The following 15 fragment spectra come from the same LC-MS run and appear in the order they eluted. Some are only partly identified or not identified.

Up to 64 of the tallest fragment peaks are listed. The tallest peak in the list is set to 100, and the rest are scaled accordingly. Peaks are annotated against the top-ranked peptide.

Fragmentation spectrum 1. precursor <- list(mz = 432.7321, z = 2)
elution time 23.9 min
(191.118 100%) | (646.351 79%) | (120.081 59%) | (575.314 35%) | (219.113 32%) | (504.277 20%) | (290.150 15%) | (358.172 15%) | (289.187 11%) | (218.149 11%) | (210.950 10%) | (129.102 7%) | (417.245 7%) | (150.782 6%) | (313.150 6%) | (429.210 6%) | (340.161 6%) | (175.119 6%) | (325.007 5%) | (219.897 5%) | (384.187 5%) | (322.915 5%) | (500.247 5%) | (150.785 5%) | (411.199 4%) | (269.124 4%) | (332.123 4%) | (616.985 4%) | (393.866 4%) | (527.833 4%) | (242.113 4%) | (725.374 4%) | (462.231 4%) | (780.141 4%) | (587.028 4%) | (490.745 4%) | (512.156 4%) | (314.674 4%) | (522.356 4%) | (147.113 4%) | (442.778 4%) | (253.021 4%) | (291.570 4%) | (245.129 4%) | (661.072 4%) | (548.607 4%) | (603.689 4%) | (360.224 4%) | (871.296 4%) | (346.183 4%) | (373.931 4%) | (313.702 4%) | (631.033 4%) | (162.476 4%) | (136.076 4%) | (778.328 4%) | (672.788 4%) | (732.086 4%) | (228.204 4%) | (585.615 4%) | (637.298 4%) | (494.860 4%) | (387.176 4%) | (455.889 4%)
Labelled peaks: 120.081 (imm F), 129.102 (y1-H2O), 147.113 (y1), 191.118 (a2), 218.149 (y2), 219.113 (b2), 289.187 (y3), 290.150 (b3), 314.674 (y8-H2O 2+), 360.224 (y4), 417.245 (y5), 504.277 (y6), 575.314 (y7), 646.351 (y8)
What it could be:
- AFAASGAAAK: 0.99
Modified residues: none; Monoisotopic mass: 863.4501 Da; Precursor error: -0.5 ppm; Residues the ladder does not order: A1-F2

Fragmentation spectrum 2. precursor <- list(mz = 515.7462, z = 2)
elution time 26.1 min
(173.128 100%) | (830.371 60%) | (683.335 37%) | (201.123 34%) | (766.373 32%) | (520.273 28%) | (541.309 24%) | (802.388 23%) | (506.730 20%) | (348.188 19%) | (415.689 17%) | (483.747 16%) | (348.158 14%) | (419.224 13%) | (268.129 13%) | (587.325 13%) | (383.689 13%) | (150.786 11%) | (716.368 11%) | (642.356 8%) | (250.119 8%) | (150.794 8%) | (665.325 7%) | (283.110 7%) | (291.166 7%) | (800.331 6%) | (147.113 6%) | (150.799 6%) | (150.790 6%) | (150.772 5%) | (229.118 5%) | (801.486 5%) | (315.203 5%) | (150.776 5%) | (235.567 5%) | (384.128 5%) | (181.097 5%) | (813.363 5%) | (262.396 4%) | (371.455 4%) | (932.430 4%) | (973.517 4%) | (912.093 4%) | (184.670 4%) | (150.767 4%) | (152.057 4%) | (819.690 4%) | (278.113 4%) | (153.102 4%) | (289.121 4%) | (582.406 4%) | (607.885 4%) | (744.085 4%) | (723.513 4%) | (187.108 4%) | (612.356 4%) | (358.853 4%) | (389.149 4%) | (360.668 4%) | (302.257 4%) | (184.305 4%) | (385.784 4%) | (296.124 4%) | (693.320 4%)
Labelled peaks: 147.113 (y1), 173.128 (a2), 187.108 (y2-NH3), 201.123 (b2), 291.166 (y3), 348.158 (b3), 348.188 (y4), 383.689 (y8-CH4SO 2+), 415.689 (y8 2+), 419.224 (y5), 483.747 (p-CH4SO 2+), 520.273 (y6), 665.325 (y7-H2O), 683.335 (y7), 766.373 (y8-CH4SO), 830.371 (y8)
What it could be:
- SIM(+15.99)YTAGSGK: 0.99
Modified residues: oxidation on M3; Monoisotopic mass: 1029.4801 Da; Precursor error: -2.2 ppm; Residues the ladder does not order: S1-I2, S8-G9

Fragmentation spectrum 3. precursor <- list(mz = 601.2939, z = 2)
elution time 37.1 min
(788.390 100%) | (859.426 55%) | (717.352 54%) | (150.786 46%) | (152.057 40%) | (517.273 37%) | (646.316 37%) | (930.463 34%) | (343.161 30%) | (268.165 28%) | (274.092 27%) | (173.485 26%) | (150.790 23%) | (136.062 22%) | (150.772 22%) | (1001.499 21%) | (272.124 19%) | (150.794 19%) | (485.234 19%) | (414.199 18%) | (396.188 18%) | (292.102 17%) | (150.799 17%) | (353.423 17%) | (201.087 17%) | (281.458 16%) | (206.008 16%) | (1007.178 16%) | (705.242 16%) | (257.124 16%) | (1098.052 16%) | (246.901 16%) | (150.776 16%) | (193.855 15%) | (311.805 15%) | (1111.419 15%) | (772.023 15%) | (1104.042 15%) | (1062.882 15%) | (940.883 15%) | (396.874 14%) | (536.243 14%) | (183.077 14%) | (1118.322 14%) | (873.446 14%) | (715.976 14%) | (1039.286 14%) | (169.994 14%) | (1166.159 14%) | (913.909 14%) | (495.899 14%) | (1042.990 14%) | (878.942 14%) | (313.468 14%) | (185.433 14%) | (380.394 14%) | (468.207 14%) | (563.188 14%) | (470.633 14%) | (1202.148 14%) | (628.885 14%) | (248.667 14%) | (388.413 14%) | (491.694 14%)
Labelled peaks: 183.077 (b2-H2O), 201.087 (b2), 272.124 (b3), 343.161 (b4), 396.188 (b5-H2O), 414.199 (b5), 485.234 (b6), 517.273 (y5), 646.316 (y6), 717.352 (y7), 788.390 (y8), 859.426 (y9), 930.463 (y10), 1001.499 (y11)
What it could be:
- EAAAAAAEAAEAR: 0.99
Modified residues: none; Monoisotopic mass: 1200.5735 Da; Precursor error: -0.2 ppm; Residues the ladder does not order: E1-A2, A9-R13

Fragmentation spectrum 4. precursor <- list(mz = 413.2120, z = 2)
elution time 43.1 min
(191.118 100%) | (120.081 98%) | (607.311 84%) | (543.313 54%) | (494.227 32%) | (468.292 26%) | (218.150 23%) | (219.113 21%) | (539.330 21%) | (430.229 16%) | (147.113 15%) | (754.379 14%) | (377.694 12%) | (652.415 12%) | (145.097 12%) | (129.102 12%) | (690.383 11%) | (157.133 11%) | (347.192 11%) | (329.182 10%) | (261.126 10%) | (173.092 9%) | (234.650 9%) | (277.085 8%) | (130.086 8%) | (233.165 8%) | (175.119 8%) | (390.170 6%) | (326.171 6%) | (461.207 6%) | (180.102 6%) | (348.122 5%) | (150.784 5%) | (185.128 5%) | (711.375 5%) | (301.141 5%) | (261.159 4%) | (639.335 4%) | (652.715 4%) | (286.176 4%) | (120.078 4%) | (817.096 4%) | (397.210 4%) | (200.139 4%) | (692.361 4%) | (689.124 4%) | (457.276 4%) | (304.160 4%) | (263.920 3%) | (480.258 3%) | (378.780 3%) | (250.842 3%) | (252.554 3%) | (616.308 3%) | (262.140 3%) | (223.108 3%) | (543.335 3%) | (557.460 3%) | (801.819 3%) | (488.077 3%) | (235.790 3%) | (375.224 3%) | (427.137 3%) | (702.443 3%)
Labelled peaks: 120.081 (imm F), 129.102 (y1-H2O), 130.086 (y1-NH3), 147.113 (y1), 191.118 (a2), 200.139 (y2-H2O), 218.150 (y2), 219.113 (b2), 233.165 (int. FL-CO), 261.126 (int. LM(+15.99)), 261.159 (int. FL), 277.085 (int. M(+15.99)E), 304.160 (y5 2+), 329.182 (y3-H2O), 347.192 (y3), 348.122 (int. M(+15.99)EA), 377.694 (y6 2+), 390.170 (int. LM(+15.99)E), 430.229 (y4-CH4SO), 461.207 (int. LM(+15.99)EA), 494.227 (y4), 543.313 (y5-CH4SO), 607.311 (y5), 690.383 (y6-CH4SO), 754.379 (y6)
What it could be:
- AFLM(+15.99)EAK: 0.99
Modified residues: oxidation on M4; Monoisotopic mass: 824.4102 Da; Precursor error: -0.9 ppm; Residues the ladder does not order: none

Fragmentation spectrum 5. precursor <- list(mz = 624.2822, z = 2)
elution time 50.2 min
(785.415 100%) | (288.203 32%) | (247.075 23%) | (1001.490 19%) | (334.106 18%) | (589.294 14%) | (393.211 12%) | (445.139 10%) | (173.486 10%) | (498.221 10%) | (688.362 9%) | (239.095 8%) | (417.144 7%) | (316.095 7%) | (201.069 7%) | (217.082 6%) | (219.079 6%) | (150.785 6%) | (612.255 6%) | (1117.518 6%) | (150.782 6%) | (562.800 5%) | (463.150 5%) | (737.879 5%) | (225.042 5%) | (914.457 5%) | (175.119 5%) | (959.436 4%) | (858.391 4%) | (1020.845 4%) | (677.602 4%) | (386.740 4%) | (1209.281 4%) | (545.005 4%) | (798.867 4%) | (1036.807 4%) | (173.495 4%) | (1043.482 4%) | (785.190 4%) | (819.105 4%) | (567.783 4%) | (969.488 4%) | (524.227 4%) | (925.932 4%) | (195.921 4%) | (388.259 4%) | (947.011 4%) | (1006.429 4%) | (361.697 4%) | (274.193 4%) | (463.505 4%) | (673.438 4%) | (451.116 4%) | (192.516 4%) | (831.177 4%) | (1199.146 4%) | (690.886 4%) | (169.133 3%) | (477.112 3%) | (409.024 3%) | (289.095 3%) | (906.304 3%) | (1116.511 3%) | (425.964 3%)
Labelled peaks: 175.119 (y1), 217.082 (int. SE), 219.079 (a2), 247.075 (b2), 288.203 (y2), 316.095 (b3-H2O), 334.106 (b3), 393.211 (y7 2+), 445.139 (b4-H2O), 463.150 (b4), 498.221 (int. PVGED), 589.294 (y5), 688.362 (y6), 785.415 (y7), 914.457 (y8), 1001.490 (y9), 1116.511 (y10)
What it could be:
- MDSEPVGEDLR: 0.99
Modified residues: none; Monoisotopic mass: 1246.5500 Da; Precursor error: -0.1 ppm; Residues the ladder does not order: G7-D9

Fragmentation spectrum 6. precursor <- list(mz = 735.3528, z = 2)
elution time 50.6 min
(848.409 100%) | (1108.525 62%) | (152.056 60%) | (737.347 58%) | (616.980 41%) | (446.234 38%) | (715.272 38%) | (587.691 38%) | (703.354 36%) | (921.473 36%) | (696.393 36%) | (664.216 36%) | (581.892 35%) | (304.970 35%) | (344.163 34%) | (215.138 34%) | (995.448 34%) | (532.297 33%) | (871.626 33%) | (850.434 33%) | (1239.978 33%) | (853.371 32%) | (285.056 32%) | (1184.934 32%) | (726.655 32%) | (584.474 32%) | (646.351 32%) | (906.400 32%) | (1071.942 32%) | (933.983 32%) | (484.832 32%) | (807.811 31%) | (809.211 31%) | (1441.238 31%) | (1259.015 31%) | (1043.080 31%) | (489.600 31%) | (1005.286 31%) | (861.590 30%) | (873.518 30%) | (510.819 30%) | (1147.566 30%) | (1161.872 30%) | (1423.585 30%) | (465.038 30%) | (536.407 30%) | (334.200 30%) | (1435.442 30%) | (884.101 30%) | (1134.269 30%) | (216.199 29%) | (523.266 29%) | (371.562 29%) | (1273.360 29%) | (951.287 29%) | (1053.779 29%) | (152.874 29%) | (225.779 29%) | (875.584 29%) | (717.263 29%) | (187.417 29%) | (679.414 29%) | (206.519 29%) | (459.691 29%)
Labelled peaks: 215.138 (b2), 344.163 (b3-H2O), 446.234 (y5), 646.351 (y7), 703.354 (p-CH4SO 2+), 848.409 (y9), 995.448 (y10), 1108.525 (y11)
What it could be:
- LTM(+15.99)LM(+15.99)SDSLGGNAK: 0.90
Modified residues: oxidation on M3 and oxidation on M5; Monoisotopic mass: 1468.6902 Da; Precursor error: +0.6 ppm; Residues the ladder does not order: L1-T2, S6-D7, S8-L9, G10-K14

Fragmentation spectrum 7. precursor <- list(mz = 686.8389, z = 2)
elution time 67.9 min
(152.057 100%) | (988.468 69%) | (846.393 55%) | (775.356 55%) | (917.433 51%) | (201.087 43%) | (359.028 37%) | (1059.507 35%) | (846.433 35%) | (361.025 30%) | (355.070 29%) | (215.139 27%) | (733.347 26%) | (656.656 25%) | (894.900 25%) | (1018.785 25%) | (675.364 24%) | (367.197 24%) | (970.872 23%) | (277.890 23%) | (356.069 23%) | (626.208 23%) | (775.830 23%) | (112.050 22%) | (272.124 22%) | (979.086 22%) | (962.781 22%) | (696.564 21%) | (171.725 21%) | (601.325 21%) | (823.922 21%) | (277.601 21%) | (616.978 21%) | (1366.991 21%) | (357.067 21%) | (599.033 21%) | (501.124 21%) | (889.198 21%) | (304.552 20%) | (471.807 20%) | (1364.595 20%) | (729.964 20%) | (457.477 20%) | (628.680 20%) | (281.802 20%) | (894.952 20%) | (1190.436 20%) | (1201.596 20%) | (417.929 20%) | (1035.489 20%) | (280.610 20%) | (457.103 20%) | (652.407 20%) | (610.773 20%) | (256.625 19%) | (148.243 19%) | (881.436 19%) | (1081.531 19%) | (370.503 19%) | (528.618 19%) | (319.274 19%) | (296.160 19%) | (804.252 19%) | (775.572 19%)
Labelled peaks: 201.087 (b2), 272.124 (int. AAE), 296.160 (b3-H2O), 367.197 (b4-H2O), 775.356 (y7), 846.393 (y8), 917.433 (y9), 988.468 (y10), 1059.507 (y11)
What it could be:
- EALAAAAEEAAAER: 0.90
Modified residues: none; Monoisotopic mass: 1371.6630 Da; Precursor error: +0.2 ppm; Residues the ladder does not order: E1-A2, E8-R14

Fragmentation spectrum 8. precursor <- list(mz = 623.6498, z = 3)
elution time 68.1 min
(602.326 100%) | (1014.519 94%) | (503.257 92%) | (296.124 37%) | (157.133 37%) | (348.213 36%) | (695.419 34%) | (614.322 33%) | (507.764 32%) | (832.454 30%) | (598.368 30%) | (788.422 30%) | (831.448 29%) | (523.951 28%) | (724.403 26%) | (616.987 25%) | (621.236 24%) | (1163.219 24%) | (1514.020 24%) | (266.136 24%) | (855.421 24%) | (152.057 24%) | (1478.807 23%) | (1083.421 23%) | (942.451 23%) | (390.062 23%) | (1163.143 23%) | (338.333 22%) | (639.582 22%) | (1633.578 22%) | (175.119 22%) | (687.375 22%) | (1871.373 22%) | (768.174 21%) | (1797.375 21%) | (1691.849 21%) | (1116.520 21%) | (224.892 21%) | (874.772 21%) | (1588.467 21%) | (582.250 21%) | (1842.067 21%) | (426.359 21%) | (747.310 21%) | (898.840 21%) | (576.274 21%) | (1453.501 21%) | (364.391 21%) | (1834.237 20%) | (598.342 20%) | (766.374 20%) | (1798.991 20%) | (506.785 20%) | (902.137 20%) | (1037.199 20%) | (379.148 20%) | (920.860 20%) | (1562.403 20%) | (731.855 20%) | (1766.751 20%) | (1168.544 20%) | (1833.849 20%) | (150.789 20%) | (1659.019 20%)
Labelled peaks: 157.133 (a2), 175.119 (y1), 503.257 (y5), 507.764 (y10 2+), 602.326 (y6), 766.374 (b8-H2O), 788.422 (y8), 855.421 (b9), 1014.519 (y10), 1168.544 (b12)
What it could be:
- ALASPENTAPESVVGEAAR: 0.90
Modified residues: none; Monoisotopic mass: 1867.9276 Da; Precursor error: +0.0 ppm; Residues the ladder does not order: A1-A9, P10-E11, G15-A18

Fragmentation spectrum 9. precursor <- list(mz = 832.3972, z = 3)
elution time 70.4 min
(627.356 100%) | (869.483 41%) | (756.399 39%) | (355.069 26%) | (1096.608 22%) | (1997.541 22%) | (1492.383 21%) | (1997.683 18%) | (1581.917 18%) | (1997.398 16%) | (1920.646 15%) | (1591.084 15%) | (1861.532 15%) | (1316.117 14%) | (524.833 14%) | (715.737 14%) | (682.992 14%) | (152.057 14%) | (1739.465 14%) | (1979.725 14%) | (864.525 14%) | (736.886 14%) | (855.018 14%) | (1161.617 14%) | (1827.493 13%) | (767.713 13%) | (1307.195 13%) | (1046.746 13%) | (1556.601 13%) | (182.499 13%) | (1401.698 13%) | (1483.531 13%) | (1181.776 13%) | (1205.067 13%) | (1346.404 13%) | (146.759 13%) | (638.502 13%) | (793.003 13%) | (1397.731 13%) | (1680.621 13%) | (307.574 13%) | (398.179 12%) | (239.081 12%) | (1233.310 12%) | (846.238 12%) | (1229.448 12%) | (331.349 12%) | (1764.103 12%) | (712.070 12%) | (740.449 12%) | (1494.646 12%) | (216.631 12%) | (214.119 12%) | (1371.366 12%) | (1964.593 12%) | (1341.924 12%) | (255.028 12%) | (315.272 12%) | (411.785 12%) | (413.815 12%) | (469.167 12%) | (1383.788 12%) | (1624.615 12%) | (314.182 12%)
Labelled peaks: 214.119 (b3), 314.182 (y7 2+), 627.356 (y7), 756.399 (y8), 869.483 (y9), 1096.608 (y12)
What it could be:
- AAAAEAGAEGDGGNAGEGGLLEPAAAAAR: 0.60

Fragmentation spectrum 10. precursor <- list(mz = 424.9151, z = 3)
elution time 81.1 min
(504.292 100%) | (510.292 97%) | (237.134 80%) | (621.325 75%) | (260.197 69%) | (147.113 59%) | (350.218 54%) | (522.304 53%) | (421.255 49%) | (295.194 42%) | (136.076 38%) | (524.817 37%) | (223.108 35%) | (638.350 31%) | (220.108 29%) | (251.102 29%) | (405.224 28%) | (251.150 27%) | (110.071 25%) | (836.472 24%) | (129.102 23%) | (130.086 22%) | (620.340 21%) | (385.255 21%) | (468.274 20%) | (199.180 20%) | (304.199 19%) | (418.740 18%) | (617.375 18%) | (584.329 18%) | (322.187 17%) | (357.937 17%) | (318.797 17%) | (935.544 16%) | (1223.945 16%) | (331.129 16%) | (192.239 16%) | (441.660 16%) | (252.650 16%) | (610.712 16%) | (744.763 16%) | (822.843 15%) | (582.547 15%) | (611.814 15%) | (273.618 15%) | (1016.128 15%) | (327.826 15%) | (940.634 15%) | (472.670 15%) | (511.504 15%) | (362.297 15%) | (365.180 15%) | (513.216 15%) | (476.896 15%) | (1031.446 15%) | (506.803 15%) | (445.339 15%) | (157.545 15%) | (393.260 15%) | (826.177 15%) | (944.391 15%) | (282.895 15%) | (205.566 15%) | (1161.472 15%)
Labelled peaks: 110.071 (imm H), 129.102 (y1-H2O), 130.086 (y1-NH3), 136.076 (imm Y), 147.113 (y1), 223.108 (int. SY-CO), 237.134 (b2), 251.102 (int. SY), 251.150 (int. HL), 252.650 (b5-H2O 2+), 260.197 (y2), 322.187 (int. HLA), 350.218 (b3), 393.260 (a4), 421.255 (b4), 504.292 (b5-H2O), 510.292 (y4), 522.304 (b5), 617.375 (b6-H2O), 620.340 (y5-H2O), 621.325 (y5-NH3), 638.350 (y5)
What it could be:
- VHLATLQSYLK: 0.99
Modified residues: none; Monoisotopic mass: 1271.7238 Da; Precursor error: -0.2 ppm; Residues the ladder does not order: V1-H2, S8-Y9

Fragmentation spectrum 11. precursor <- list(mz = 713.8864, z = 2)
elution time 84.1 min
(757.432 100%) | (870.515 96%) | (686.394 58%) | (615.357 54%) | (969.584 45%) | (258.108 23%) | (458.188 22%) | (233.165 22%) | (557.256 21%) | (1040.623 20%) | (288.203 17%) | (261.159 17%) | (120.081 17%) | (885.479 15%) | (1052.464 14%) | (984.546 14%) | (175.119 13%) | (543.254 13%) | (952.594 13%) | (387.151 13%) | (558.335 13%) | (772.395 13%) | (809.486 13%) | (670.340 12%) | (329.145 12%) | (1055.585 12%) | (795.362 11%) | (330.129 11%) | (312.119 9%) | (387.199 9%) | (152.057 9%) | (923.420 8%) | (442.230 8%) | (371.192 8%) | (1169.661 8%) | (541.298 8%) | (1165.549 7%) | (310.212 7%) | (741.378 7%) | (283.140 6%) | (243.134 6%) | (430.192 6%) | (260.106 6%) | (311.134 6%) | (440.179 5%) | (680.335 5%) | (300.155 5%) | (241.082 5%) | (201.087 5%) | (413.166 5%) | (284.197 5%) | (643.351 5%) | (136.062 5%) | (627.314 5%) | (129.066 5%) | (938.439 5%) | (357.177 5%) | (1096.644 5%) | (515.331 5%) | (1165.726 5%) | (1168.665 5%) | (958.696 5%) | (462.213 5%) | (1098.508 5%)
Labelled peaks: 129.066 (b2), 175.119 (y1), 201.087 (int. AE), 258.108 (b3), 284.197 (int. AVL), 288.203 (y2), 300.155 (int. EAV), 312.119 (int. AEE-H2O), 330.129 (int. AEE), 387.151 (b4), 430.192 (a5), 440.179 (b5-H2O), 458.188 (b5), 557.256 (b6), 558.335 (y5), 615.357 (y6), 670.340 (b7), 686.394 (y7), 741.378 (b8), 757.432 (y8), 870.515 (y9), 969.584 (y10), 1040.623 (y11), 1169.661 (y12)
What it could be:
- GAEEAVLAAGGNVLR: 0.99
Modified residues: none; Monoisotopic mass: 1425.7576 Da; Precursor error: +0.5 ppm; Residues the ladder does not order: G1-A2, G11-V13

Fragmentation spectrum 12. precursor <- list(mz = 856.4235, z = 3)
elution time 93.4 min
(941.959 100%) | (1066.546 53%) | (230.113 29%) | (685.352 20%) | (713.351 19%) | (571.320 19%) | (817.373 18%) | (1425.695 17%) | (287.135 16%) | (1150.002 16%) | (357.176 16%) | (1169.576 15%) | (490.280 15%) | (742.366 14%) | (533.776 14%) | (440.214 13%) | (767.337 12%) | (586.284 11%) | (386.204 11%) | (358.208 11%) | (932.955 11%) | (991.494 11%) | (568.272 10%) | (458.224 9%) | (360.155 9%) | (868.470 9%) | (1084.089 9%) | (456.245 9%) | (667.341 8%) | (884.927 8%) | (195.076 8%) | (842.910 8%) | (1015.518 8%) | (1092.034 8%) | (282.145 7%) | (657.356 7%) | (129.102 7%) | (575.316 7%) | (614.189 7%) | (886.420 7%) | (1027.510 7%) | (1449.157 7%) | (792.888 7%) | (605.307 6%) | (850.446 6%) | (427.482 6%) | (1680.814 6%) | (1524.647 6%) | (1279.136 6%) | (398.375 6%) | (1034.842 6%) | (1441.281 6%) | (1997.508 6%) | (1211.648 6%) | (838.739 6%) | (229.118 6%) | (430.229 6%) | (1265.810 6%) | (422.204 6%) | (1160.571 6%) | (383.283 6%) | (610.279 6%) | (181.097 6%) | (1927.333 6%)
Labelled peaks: 229.118 (int. VE), 230.113 (b2), 287.135 (b3), 357.176 (int. GVEA), 358.208 (a4), 360.155 (int. PFD), 386.204 (b4), 440.214 (int. DPNI), 458.224 (int. PTTGT), 490.280 (y4), 533.776 (y9 2+), 568.272 (b6-H2O), 586.284 (b6), 605.307 (y5), 657.356 (a7), 667.341 (b7-H2O), 685.352 (b7), 713.351 (y12 2+), 742.366 (y6), 842.910 (y15 2+), 884.927 (y16-NH3 2+), 932.955 (y17-H2O 2+), 941.959 (y17 2+), 991.494 (y18 2+), 1066.546 (y9), 1160.571 (y22-H2O 2+), 1169.576 (y22 2+), 1425.695 (y12)
What it could be:
- TQGVEAVPTTGTPFDPNIHDAIMR: 0.90
Modified residues: none; Monoisotopic mass: 2566.2486 Da; Precursor error: +0.0 ppm; Residues the ladder does not order: T1-Q2, E5-A6, P8-T9, T10-T12, P13-D15, P16-I18, A21-R24

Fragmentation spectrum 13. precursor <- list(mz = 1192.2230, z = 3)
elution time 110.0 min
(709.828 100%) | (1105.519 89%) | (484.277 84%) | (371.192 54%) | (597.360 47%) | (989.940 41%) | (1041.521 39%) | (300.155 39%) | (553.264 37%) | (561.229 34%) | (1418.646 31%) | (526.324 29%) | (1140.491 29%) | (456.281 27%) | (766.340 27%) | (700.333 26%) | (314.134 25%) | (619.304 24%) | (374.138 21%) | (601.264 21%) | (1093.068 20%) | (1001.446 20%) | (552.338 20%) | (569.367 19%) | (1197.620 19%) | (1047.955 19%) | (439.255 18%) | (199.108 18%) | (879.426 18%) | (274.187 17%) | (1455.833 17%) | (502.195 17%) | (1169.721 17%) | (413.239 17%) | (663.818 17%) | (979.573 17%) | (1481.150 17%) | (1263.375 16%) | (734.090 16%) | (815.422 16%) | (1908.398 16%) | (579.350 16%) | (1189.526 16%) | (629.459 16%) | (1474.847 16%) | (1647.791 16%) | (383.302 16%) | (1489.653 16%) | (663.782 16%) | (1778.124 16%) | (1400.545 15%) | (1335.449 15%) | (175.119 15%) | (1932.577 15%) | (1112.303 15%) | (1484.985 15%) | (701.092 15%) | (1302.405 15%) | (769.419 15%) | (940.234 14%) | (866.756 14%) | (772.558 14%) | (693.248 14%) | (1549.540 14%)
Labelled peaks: 175.119 (y1), 199.108 (int. PT), 274.187 (y2), 300.155 (int. LAD), 314.134 (int. DPT), 371.192 (b4), 374.138 (int. PEM(+15.99)), 413.239 (int. LADL), 439.255 (int. DLLP), 456.281 (a5), 484.277 (b5), 502.195 (int. PEM(+15.99)Q), 553.264 (y9 2+), 561.229 (int. PFNSD), 569.367 (a6), 579.350 (b6-H2O), 597.360 (b6), 601.264 (int. PEM(+15.99)QV), 619.304 (y5), 700.333 (int. PEM(+15.99)QVV), 709.828 (y12 2+), 766.340 (y6), 815.422 (y7-CH4SO), 879.426 (y7), 989.940 (y17 2+), 1041.521 (y9-CH4SO), 1105.519 (y9), 1189.526 (y21 2+), 1197.620 (b11), 1418.646 (y12), 1481.150 (y26-NH3 2+), 1489.653 (y26 2+)
What it could be:
- ALADLLPEM(+15.99)QVVANDPFNSDPTDPELM(+15.99)SEEVR: 0.90
Modified residues: oxidation on M9 and oxidation on M27; Monoisotopic mass: 3573.6491 Da; Precursor error: -0.5 ppm; Residues the ladder does not order: A1-D4, P7-V11, V12-D15, P16-D20, P21-D23, P24-E25, S28-E30

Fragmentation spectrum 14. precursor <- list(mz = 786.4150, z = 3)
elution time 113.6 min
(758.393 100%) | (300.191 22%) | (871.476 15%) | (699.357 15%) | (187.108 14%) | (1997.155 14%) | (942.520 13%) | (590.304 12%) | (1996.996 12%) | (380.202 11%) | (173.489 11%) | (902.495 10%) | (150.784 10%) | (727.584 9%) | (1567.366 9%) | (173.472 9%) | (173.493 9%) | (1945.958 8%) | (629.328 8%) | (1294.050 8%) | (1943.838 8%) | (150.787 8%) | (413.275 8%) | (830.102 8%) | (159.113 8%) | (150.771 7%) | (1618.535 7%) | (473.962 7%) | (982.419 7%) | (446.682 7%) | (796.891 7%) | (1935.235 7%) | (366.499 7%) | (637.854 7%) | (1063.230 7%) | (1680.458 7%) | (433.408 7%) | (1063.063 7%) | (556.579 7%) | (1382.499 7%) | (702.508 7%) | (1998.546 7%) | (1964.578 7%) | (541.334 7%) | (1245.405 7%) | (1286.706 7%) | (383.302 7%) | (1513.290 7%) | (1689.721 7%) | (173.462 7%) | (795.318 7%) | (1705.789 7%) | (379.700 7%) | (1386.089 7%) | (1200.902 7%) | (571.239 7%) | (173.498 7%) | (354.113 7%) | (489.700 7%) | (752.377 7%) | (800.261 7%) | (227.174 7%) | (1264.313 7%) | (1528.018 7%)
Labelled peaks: 159.113 (a2), 187.108 (b2), 300.191 (b3), 379.700 (y7 2+), 413.275 (b4), 541.334 (b6), 590.304 (y5), 758.393 (y7), 871.476 (y8), 942.520 (y9)
What it could be:
- SVLIGALM(+15.99)AAQEGSAAIPAAWSAR: 0.90
Modified residues: oxidation on M8; Monoisotopic mass: 2356.2209 Da; Precursor error: +1.0 ppm; Residues the ladder does not order: S1-V2, G5-A6, L7-A15, P18-A19, A20-R24

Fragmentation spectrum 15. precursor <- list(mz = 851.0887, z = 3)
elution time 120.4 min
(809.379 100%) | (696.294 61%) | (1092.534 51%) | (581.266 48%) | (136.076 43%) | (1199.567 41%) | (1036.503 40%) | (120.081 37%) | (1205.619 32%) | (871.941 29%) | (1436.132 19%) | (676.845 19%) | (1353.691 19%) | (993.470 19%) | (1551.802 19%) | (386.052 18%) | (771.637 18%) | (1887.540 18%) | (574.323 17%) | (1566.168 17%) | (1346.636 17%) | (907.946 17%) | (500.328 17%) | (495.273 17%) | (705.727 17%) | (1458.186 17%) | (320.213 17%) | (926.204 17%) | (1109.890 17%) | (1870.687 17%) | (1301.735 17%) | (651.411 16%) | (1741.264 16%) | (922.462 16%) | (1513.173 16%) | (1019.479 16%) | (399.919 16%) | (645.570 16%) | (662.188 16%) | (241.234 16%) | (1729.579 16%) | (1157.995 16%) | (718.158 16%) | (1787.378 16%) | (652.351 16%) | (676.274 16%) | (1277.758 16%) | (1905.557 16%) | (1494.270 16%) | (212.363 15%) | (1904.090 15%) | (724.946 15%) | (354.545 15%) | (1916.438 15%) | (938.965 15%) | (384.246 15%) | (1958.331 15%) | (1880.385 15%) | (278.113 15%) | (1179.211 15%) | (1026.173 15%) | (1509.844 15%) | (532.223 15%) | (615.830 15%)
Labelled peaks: 120.081 (imm F), 136.076 (imm Y), 278.113 (int. YN), 574.323 (int. PTYVI), 581.266 (y4), 676.845 (b11 2+), 696.294 (y5), 809.379 (y6), 871.941 (b14 2+), 922.462 (y7), 993.470 (b8), 1019.479 (y8-NH3), 1036.503 (y8), 1092.534 (b9), 1199.567 (y9), 1205.619 (b10), 1346.636 (y10)
What it could be:
- DTWTKPTYVIFYNLLDNYER: 0.90
Modified residues: none; Monoisotopic mass: 2550.2431 Da; Precursor error: +0.5 ppm; Residues the ladder does not order: D1-Y8, N17-R20

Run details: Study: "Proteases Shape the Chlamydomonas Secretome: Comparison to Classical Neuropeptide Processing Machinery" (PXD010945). The sample was obtained from Chlamydomonas reinhardtii. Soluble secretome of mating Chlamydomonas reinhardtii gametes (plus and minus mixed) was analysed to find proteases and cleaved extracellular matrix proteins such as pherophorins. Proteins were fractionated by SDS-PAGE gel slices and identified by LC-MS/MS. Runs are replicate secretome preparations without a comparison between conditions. Conditions of this sample: material: soluble secretome of mating gametes; extract: SDS-PAGE gel slice, tryptic digest. Proteins were digested with trypsin. The instrument used was Orbitrap Fusion.